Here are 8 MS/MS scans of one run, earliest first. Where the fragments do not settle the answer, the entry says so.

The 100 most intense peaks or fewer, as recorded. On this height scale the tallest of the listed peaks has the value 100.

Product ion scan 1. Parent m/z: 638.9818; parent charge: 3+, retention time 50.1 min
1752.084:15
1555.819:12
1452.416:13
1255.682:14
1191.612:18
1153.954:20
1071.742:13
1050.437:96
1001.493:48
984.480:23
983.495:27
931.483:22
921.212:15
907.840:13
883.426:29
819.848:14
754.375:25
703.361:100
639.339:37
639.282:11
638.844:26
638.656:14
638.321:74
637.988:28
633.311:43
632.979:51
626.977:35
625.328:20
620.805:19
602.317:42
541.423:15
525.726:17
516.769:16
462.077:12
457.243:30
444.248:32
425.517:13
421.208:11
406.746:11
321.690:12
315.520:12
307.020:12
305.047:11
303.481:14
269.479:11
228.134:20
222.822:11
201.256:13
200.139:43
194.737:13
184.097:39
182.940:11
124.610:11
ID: KQEAPAEETK(+100.02)TSAPEAK
ID confidence: secure, 99%
PTMs: succinylation on K10 | Monoisotopic mass: 1913.9218 Da | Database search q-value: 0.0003
Matched peaks: 444.248 [y4+]; 602.317 [y6+]; 703.361 [y7+]; 931.483 [y8+]; 516.769 [y9++]; 457.243 [b4+]; 625.328 [b6+]; 754.375 [b7+]; 883.426 [b8+]; 984.480 [b9+]; 200.139 [y2-H2O+]; 632.979 [precursor-H2O+++]; 633.311 [precursor-H2O+++ 13C]

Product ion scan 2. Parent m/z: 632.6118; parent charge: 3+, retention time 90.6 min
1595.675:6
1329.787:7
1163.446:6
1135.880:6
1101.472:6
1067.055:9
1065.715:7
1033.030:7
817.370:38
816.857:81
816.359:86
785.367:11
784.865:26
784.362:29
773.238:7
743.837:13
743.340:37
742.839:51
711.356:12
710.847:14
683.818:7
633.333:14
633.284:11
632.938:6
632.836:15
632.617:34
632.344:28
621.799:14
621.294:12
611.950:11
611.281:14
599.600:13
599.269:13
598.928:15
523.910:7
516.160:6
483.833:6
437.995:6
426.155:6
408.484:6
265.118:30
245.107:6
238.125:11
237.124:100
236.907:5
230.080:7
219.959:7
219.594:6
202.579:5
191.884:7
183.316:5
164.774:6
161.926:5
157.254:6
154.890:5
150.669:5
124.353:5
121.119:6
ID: TYM(+15.99)GWWGHM(+15.99)GGPKQK(+100.02)
ID confidence: uncertain, 55%
Matched peaks: 621.294 [y10++]; 742.839 [y12++]; 816.359 [y13++]; 598.928 [y14+++]; 265.118 [b2+]; 784.362 [y13-CH4SO++]; 237.124 [a2+]; 611.281 [precursor-CH4SO+++]; 238.125 [a2+ 13C]; 621.799 [y10++ 13C]; 743.340 [y12++ 13C]; 743.837 [y12++ 13C2]; 784.865 [y13-CH4SO++ 13C]; 785.367 [y13-CH4SO++ 13C2]; 816.857 [y13++ 13C]

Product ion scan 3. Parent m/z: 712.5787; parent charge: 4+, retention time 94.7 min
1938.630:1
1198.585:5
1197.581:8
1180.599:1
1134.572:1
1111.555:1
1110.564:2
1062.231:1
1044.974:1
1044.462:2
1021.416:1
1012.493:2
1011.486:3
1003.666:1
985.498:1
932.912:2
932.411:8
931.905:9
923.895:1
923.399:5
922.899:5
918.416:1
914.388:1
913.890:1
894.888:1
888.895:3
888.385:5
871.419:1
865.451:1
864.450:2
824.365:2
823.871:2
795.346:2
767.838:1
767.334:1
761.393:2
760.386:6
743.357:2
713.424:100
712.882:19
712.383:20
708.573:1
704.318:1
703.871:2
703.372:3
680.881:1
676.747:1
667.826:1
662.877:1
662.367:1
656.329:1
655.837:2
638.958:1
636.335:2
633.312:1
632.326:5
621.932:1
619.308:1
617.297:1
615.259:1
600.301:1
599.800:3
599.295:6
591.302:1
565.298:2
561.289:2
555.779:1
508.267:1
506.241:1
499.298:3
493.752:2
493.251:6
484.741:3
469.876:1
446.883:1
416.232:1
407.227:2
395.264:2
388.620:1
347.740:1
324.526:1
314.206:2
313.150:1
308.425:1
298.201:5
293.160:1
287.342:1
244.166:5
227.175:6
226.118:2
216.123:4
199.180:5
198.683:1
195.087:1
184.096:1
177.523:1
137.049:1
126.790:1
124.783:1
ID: GHFDTGYK(+100.02)SGVHM(+15.99)IESPQQAEDVAK
ID confidence: probable, 90%
PTMs: succinylation on K8 and oxidation on M13 | Monoisotopic mass: 2846.2817 Da | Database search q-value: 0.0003
Matched peaks: 561.289 [y5+]; 632.326 [y6+]; 760.386 [y7+]; 985.498 [y9+]; 493.251 [y9++]; 195.087 [b2+]; 615.259 [b6+]; 767.334 [b13++]; 823.871 [b14++]; 888.385 [b15++]; 931.905 [b16++]; 1044.462 [b18++]; 743.357 [y7-NH3+]; 871.419 [y8-NH3+]; 484.741 [y9-NH3++]; 922.899 [b16-H2O++]; 313.150 [int(SPQ)]; 493.752 [y9++ 13C]; 761.393 [y7+ 13C]; 767.838 [b13++ 13C]; 923.399 [b16-H2O++ 13C]; 923.895 [b16-H2O++ 13C2]; 932.411 [b16++ 13C]; 932.912 [b16++ 13C2]

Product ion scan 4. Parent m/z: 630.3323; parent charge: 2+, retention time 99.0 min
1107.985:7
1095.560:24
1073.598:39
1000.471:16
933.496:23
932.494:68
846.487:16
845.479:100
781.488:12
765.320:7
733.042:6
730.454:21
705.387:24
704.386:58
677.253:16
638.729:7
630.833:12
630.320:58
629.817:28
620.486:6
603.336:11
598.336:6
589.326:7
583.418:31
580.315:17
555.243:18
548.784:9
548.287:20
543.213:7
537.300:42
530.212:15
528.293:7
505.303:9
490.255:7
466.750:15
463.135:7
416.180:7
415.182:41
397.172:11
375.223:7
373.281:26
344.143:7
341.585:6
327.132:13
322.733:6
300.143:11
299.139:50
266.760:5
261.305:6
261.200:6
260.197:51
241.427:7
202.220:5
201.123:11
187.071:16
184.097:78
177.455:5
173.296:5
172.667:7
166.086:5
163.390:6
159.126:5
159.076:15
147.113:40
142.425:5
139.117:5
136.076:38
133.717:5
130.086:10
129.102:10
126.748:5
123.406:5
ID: DAK(+100.02)DM(+15.99)PILIK
ID confidence: secure, 99%
PTMs: succinylation on K3 and oxidation on M5 | Monoisotopic mass: 1258.6479 Da | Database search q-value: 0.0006
Matched peaks: 147.113 [y1+]; 260.197 [y2+]; 373.281 [y3+]; 583.418 [y5+]; 730.454 [y6+]; 845.479 [y7+]; 1073.598 [y8+]; 537.300 [y8++]; 187.071 [b2+]; 415.182 [b3+]; 530.212 [b4+]; 677.253 [b5+]; 1000.471 [b8+]; 129.102 [y1-H2O+]; 130.086 [y1-NH3+]; 781.488 [y7-CH4SO+]; 505.303 [y8-CH4SO++]; 528.293 [y8-H2O++]; 397.172 [b3-H2O+]; 159.076 [a2+]; 598.336 [precursor-CH4SO++]; 344.143 [int(K(+100.02)D)]; 261.200 [y2+ 13C]; 846.487 [y7+ 13C]

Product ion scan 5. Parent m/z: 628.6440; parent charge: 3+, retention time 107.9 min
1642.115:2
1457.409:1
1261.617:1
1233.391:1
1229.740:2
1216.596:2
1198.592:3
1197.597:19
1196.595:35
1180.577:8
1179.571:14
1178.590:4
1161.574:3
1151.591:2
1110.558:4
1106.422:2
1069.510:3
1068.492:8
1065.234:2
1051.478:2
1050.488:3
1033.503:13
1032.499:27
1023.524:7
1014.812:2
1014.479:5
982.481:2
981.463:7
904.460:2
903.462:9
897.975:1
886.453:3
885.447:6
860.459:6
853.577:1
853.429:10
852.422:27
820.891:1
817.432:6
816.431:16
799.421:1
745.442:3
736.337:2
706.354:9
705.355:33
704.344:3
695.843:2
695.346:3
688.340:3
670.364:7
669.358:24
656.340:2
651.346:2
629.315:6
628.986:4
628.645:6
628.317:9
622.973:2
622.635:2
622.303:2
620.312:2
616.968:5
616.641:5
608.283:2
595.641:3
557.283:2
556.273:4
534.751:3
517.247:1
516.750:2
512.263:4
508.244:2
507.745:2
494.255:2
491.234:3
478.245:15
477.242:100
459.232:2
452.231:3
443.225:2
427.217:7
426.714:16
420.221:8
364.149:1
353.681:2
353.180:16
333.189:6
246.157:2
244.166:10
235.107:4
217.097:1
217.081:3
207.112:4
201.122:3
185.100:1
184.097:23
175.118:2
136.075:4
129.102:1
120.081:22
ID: KPNESIFSEFK(+100.02)GSSAR
ID confidence: secure, 99%
PTMs: succinylation on K11 | Monoisotopic mass: 1882.9061 Da | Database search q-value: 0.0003
Matched peaks: 175.118 [y1+]; 246.157 [y2+]; 333.189 [y3+]; 420.221 [y4+]; 477.242 [y5+]; 705.355 [y6+]; 353.180 [y6++]; 852.422 [y7+]; 426.714 [y7++]; 981.463 [y8+]; 491.234 [y8++]; 1068.492 [y9+]; 534.751 [y9++]; 608.283 [y10++]; 556.273 [b5+]; 669.358 [b6+]; 816.431 [b7+]; 903.462 [b8+]; 452.231 [b8++]; 1032.499 [b9+]; 516.750 [b9++]; 1179.571 [b10+]; 704.344 [b11++]; 459.232 [y5-H2O+]; 1050.488 [y9-H2O+]; 1051.478 [y9-NH3+]; 820.891 [y14-H2O++]; 651.346 [b6-H2O+]; 885.447 [b8-H2O+]; 443.225 [b8-H2O++]; 507.745 [b9-H2O++]; 695.346 [b11-H2O++]; 628.645 [precursor+++]; 201.122 [int(SI)]; 207.112 [int(FS-CO)]; 217.081 [int(ES)]; 217.097 [int(FS-H2O)]; 235.107 [int(FS)]; 364.149 [int(FSE)]; 120.081 [F immonium]; 353.681 [y6++ 13C]; 427.217 [y7++ 13C]; 478.245 [y5+ 13C]; 508.244 [b9-H2O++ 13C]; 517.247 [b9++ 13C]; 670.364 [b6+ 13C]; 695.843 [b11-H2O++ 13C]; 706.354 [y6+ 13C]; 817.432 [b7+ 13C]; 853.429 [y7+ 13C]; 886.453 [b8-H2O+ 13C]; 904.460 [b8+ 13C]; 1033.503 [b9+ 13C]; 1180.577 [b10+ 13C]

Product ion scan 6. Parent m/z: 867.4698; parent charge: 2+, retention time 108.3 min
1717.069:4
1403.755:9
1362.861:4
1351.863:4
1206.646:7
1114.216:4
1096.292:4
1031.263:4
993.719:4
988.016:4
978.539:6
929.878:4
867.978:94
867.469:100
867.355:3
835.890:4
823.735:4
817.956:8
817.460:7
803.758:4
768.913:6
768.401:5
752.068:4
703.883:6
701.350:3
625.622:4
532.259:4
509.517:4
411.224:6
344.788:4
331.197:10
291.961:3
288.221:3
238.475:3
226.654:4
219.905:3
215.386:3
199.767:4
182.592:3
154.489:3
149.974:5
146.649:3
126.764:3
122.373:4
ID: VVETVK(+100.02)SLFGKDPSK
ID confidence: favoured, 75%
Could also be: VVETVKSLFGK(+100.02)DPSK [outside chance, 15%]
The fragments leave the site open.
Matched peaks under the best match: 331.197 [y3+]; 978.539 [y9+]; 1206.646 [y10+]; 703.883 [y12++]; 768.401 [y13++]; 817.956 [y14++]; 1403.755 [b12+]; 411.224 [b4-H2O+]; 867.469 [precursor++]; 867.978 [precursor++ 13C]

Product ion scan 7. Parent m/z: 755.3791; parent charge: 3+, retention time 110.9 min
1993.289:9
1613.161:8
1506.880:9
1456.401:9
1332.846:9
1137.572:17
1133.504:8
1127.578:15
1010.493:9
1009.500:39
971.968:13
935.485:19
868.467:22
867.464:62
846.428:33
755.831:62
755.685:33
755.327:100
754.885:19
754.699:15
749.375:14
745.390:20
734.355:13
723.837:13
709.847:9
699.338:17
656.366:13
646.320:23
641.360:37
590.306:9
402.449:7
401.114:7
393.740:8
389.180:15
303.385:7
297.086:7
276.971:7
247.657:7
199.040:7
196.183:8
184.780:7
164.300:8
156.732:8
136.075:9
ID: ERIEIPEPYQYTVDQK(+100.02)R
ID confidence: probable, 90%
PTMs: succinylation on K16 | Monoisotopic mass: 2263.1121 Da | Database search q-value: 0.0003
Matched peaks: 646.320 [y4+]; 745.390 [y5+]; 846.428 [y6+]; 1009.500 [y7+]; 1137.572 [y8+]; 699.338 [y10++]; 641.360 [b5+]; 867.464 [b7+]; 1127.578 [b9+]; 709.847 [b11++]; 749.375 [precursor-H2O+++]; 136.075 [Y immonium]; 868.467 [b7+ 13C]

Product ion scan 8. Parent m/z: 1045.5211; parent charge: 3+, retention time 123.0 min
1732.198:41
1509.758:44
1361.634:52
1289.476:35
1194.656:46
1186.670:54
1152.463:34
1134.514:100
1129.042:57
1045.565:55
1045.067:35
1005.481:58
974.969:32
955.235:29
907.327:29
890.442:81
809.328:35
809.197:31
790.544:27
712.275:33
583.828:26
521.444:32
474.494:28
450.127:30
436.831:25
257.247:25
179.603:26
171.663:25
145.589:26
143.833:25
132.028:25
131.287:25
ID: LHPVVTPK(+100.02)DVPANASFNLEDPNIDFER
ID confidence: uncertain, 60%
Matched peaks: 890.442 [y7+]; 1005.481 [y8+]; 1134.514 [y9+]; 1361.634 [y11+]; 974.969 [y17++]; 1186.670 [b10+]

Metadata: Organism of origin: Saccharomyces cerevisiae. The study maps lysine succinylation of proteins in purified mitochondria of Saccharomyces cerevisiae. Mitoplasts from wild type and an LSC1 deletion strain (succinyl-CoA ligase subunit) were analysed in biological triplicates, with anti-succinyllysine enrichment and a protein background aliquot. Mitoplast proteins acetone-precipitated, reduced, alkylated, trypsin-digested, oxidised with H2O2, C18 SPE; 5% kept for protein background, 95% enriched with anti-succinyllysine antibody resin; LC-MS/MS on LTQ Orbitrap Elite. Sample details: material: mitochondria (mitoplasts); genotype: wild type; extract: anti-succinyllysine enrichment. The protein sample was treated with trypsin for digestion. Mass spectrometer LTQ Orbitrap Elite, fragmentation HCD.